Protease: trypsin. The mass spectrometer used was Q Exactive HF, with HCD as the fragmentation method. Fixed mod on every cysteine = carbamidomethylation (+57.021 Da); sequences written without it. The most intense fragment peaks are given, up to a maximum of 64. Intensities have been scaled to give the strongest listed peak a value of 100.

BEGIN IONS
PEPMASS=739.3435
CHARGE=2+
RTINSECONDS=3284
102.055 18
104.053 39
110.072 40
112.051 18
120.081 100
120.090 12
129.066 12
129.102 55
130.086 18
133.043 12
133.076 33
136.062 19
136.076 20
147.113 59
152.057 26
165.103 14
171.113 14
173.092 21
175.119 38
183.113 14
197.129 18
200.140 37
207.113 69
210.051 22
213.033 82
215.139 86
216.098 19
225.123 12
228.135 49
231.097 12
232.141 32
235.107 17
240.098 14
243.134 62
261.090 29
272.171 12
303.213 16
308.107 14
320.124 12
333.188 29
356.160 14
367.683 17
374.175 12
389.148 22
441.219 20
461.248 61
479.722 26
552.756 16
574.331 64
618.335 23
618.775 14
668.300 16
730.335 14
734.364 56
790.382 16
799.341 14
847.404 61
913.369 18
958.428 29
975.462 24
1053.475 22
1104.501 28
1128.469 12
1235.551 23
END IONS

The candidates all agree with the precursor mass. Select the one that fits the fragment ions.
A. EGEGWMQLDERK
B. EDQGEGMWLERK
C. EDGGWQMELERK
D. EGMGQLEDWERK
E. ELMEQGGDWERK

The answer is ELMEQGGDWERK, option E.

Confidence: very high, 99%
Fragment matches:
ion	m/z
a1	102.055
Imm-M	104.053
y1-H2O	129.102
y1-NH3	130.086
y1	147.113
a2	215.139
b2-H2O	225.123
b2	243.134
y2	303.213
b3-H2O	356.160
b3	374.175
int. MEQ	389.148
y8-NH3++	479.722
y9++	552.756
y4	618.335
precursor-H2O++	730.335
y6	790.382
y7	847.404
y8-NH3	958.428
y8	975.462
y9	1104.501
y10	1235.551